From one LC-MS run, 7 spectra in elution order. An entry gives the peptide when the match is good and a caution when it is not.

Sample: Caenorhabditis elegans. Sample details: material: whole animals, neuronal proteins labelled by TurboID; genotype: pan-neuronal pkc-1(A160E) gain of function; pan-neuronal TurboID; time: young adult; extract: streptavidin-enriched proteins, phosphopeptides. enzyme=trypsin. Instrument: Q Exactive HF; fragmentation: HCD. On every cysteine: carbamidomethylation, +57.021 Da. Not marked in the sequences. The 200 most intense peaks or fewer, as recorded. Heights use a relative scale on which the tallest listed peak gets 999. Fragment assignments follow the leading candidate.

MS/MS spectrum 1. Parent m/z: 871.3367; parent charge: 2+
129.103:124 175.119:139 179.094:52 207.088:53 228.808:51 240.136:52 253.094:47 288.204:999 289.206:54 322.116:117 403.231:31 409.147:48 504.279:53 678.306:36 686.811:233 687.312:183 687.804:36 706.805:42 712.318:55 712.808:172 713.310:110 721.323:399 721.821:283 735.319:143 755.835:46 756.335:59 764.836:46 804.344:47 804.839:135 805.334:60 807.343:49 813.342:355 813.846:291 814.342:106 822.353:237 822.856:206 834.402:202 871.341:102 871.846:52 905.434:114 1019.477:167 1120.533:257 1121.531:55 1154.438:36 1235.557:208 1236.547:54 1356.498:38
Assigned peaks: y1 (175.119), int(HD) (253.094), y2 (288.204), y2 isotope (289.206), y3 (403.231), b4-H3PO4 (409.147), y4 (504.279), y12++ (686.811), y12++ isotope (687.312), y13-H3PO4++ (721.323), y13-H3PO4++ isotope (721.821), y14-H3PO4++ (764.836), prec-H3PO4++ (822.353), prec-H3PO4++ isotope (822.856), y7 (834.402), prec++ (871.341), prec++ isotope (871.846), y8 (905.434), y9 (1019.477), y10 (1120.533), y10 isotope (1121.531), y11 (1235.557), b13-H3PO4 (1356.498)
What it could be:
1. DSS(ph)HDTNASNETDIR	more likely than not
2. DS(ph)SHDTNASNETDIR	less likely
Too few site-determining ions to place the modification firmly.
Source protein: Macoilin (maco-1, P91193)

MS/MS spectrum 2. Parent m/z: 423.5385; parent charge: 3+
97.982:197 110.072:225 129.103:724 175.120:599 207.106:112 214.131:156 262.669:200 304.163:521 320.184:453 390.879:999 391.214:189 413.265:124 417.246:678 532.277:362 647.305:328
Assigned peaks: y1 (175.120), b2 (214.131), b5-H3PO4++ (262.669), y2 (304.163), b6-H3PO4++ (320.184), prec-H3PO4+++ (390.879), prec-H3PO4+++ isotope (391.214), y3 (417.246), y4 (532.277), y5 (647.305)
What it could be:
1. GRLS(ph)KDDIER	almost certain
Formula: C48H86N17O21P | Calculated monoisotopic mass: 1267.5922 Da | Bonds covered: 6 of 9 | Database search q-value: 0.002 | Source protein: Heat shock protein hsp-1 (hsp-1, P09446)

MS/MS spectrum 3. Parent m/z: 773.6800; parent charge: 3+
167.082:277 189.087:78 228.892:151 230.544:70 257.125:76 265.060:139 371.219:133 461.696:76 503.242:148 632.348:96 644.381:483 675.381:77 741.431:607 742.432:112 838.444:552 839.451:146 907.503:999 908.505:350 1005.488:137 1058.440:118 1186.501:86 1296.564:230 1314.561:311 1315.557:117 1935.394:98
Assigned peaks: a2 (189.087), int(QQ) (257.125), int(PS(ph)) (265.060), y7++ (371.219), y9++ (503.242), y6 (644.381), y7 (741.431), y7 isotope (742.432), y9-H3PO4 (907.503), y9-H3PO4 isotope (908.505), y9 (1005.488), b10 (1058.440), b11 (1186.501), b12-H2O (1296.564), b12 (1314.561), b12 isotope (1315.557)
What it could be:
1. ESTSEAHSTQQQPS(ph)PPLTSAR	highly likely
Formula: C91H148N29O40P | Calculated monoisotopic mass: 2318.0176 Da | Bonds covered: 5 of 20 | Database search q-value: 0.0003 | Source protein: Rab GTPase-activating protein eat-17 (eat-17, S6F527)

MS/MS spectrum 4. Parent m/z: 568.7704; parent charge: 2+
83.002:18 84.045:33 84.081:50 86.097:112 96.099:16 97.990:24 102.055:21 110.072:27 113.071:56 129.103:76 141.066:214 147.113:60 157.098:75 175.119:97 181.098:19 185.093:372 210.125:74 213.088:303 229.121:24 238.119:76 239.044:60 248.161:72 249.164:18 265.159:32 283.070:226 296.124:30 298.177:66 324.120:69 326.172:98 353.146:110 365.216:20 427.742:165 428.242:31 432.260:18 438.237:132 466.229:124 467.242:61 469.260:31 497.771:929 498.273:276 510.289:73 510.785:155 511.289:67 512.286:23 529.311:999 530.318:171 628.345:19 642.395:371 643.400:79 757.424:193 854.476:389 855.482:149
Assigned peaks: imm L/I (86.097), y1 (175.119), b2-H3PO4 (185.093), int(PD) (213.088), int(DI) (229.121), y5++ (265.159), b2 (283.070), int(PDI) (326.172), y8++ (427.742), y8++ isotope (428.242), y4 (432.260), y9-H3PO4++ (469.260), y5 (529.311), y5 isotope (530.318), y6 (642.395), y6 isotope (643.400), y7 (757.424), y8 (854.476), y8 isotope (855.482)
What it could be:
1. TT(ph)PDIPASVR	highly likely
Formula: C45H78N13O19P | Calculated monoisotopic mass: 1135.5275 Da | Bonds covered: 6 of 9 | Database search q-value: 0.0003 | Source protein: Ubiquitin carboxyl-terminal hydrolase (usp-5, A0A8D9I6U5)

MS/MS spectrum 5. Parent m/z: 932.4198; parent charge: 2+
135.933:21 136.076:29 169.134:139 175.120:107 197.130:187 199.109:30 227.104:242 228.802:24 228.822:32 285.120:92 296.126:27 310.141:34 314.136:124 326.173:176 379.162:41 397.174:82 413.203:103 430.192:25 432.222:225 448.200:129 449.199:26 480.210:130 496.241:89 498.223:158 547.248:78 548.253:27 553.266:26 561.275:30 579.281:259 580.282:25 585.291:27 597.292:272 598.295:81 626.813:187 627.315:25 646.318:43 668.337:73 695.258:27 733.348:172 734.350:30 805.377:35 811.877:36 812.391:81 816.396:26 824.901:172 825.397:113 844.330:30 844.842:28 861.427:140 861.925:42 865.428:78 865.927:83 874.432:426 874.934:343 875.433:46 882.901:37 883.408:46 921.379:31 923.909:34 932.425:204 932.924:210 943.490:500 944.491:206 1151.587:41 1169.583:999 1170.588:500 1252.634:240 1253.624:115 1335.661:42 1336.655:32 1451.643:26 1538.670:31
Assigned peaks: a2 (169.134), y1 (175.120), b2 (197.130), int(PE-CO) (199.109), int(PE) (227.104), int(PES-H2O) (296.126), int(PES) (314.136), b3 (326.173), b4 (413.203), int(SVDQ) (430.192), y3 (432.222), b5-H2O (496.241), y4 (547.248), y4 isotope (548.253), y10++ (585.291), b6-H3PO4 (597.292), b6-H3PO4 isotope (598.295), y11-H3PO4++ (626.813), y11-H3PO4++ isotope (627.315), y5 (646.318), b6 (695.258), y6 (733.348), y6 isotope (734.350), y15++ (882.901), y15++ isotope (883.408), b8 (921.379), prec-NH3++ (923.909), prec++ (932.425), prec++ isotope (932.924), y8 (943.490), y8 isotope (944.491), y10-H2O (1151.587), y10 (1169.583), y10 isotope (1170.588), y11-H3PO4 (1252.634), y12 (1451.643), y13 (1538.670)
What it could be:
1. VPESTT(ph)PEPLSVDQER	almost certain
Formula: C75H123N20O33P | Calculated monoisotopic mass: 1862.8299 Da | Bonds covered: 11 of 15 | Source protein: Dynein heavy chain 1, axonemal (CELE_Y77E11A.7, U4PEX3)

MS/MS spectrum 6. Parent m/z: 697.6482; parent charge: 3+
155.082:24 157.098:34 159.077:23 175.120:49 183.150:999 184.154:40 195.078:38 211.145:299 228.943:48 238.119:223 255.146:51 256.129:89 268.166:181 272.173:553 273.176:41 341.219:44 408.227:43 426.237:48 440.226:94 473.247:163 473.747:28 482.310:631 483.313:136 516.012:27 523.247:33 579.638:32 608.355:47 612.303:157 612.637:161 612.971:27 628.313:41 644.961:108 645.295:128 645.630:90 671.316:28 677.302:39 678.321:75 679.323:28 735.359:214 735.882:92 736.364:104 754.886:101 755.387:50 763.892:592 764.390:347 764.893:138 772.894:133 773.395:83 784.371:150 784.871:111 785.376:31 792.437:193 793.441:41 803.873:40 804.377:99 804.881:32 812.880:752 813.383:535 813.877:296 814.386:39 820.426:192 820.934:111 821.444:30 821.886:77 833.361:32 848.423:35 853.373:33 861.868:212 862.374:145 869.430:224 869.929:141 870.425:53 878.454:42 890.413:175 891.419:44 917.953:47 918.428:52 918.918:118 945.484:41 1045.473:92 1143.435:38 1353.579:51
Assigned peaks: int(GP) (155.082), b2 (159.077), y1 (175.120), int(PL-CO) (183.150), int(PL-CO) isotope (184.154), int(PL) (211.145), b3-H2O (238.119), y2-NH3 (255.146), b3 (256.129), int(PLG) (268.166), y2 (272.173), y2 isotope (273.176), b5-H2O (408.227), b5 (426.237), int(GPER) (440.226), y4 (482.310), y4 isotope (483.313), y6-H3PO4 (608.355), y17+++ (644.961), y17+++ isotope (645.295), y17+++ 2nd isotope (645.630), y12-H3PO4++ (671.316), y14-H3PO4++ (784.371), y14-H3PO4++ isotope (784.871), y14-H3PO4++ 2nd isotope (785.376), y8-H3PO4 (792.437), y8-H3PO4 isotope (793.441), y15-H3PO4++ (812.880), y15-H3PO4++ isotope (813.383), y15-H3PO4++ 2nd isotope (813.877), y14++ (833.361), y15++ (861.868), y15++ isotope (862.374), y16-H3PO4++ (869.430), y16-H3PO4++ isotope (869.929), y16-H3PO4++ 2nd isotope (870.425), y8 (890.413), y8 isotope (891.419), y17-H3PO4++ (917.953)
What it could be:
1. ASPLGPERPES(ph)PSGS(ph)PLPR	highly likely
Formula: C83H137N25O34P2 | Calculated monoisotopic mass: 2089.9235 Da | Bonds covered: 8 of 18 | Source protein: AO13 ankyrin (unc-44, Q17343)

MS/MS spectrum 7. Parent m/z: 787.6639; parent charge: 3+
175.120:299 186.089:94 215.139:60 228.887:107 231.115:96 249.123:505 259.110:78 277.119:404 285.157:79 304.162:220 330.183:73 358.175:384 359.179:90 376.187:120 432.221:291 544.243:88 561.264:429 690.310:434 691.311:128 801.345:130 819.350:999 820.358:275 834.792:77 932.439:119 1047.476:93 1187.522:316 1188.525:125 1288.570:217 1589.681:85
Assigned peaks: y1 (175.120), int(AN) (186.089), a2 (249.123), b2-H2O (259.110), b2 (277.119), int(VAN) (285.157), y2 (304.162), b3-H2O (358.175), b3-H2O isotope (359.179), b3 (376.187), y3 (432.221), b5-NH3 (544.243), b5 (561.264), y5 (690.310), y5 isotope (691.311), y6-H2O (801.345), y6 (819.350), y6 isotope (820.358), y7 (932.439), y10-H3PO4 (1187.522), y10-H3PO4 isotope (1188.525), y11-H3PO4 (1288.570)
What it could be:
1. EFVANLGDETAS(ph)DIEEEQER	highly likely
Formula: C94H146N25O44P | Calculated monoisotopic mass: 2359.9693 Da | Bonds covered: 9 of 19 | Source protein: WW domain-containing protein (tcer-1, Q95PX7)